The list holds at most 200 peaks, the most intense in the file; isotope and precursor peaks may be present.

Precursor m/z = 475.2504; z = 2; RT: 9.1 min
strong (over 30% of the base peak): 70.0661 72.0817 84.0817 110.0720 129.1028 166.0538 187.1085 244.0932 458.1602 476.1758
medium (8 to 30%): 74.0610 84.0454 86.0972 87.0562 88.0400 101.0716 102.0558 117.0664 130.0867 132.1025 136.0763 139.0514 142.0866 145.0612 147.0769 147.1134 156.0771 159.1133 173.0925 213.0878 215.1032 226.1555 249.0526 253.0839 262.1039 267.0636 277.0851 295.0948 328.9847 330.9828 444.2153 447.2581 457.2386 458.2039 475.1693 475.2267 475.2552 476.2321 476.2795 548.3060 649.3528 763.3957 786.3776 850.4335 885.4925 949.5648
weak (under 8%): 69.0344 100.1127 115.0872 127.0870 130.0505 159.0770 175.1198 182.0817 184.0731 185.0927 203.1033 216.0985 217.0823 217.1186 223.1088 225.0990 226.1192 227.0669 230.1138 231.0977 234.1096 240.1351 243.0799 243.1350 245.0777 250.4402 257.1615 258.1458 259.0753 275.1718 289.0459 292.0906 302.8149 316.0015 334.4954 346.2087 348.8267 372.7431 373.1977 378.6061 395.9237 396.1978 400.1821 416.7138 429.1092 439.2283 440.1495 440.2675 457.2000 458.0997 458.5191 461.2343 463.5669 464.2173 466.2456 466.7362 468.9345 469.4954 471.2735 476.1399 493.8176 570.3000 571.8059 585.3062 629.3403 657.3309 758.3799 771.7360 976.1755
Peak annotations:
72.0817: imm(V)
74.0610: imm(T)
84.0454: imm(Q-NH3)
84.0817: imm(K-NH3)
87.0562: imm(N)
101.0716: imm(Q)
129.1028: y1-H2O
130.0867: y1-NH3
147.1134: y1
159.1133: a2
187.1085: b2
257.1615: y2-H2O
258.1458: y2-NH3
275.1718: y2
346.2087: y3
373.1977: y7-H2O++
416.7138: y8-H2O++
447.2581: y4
466.2456: precursor-H2O++
466.7362: precursor-NH3++
475.2552: precursor++
548.3060: y5
649.3528: y6
657.3309: b7-H2O
763.3957: y7
850.4335: y8
Matches:
1. VSNTTTAQK (99%)
Elemental formula: C38H68N12O16
Calculated mass: 948.4876 Da
Precursor error: -1.4 ppm
Intensity explained: 36%
Bonds covered: 8 of 8
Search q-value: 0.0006
Organism: Homo sapiens
Stretches of unproven order: none

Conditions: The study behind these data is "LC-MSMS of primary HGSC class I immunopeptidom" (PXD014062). organism=Homo sapiens. Sample details: material: ovarian tumor tissue; clinical group: high-grade serous ovarian carcinoma; extract: MHC class I immunoprecipitated peptides (W6/32). The peptides went into the measurement without being digested by a protease. Mass spectrometer: Q Exactive HF.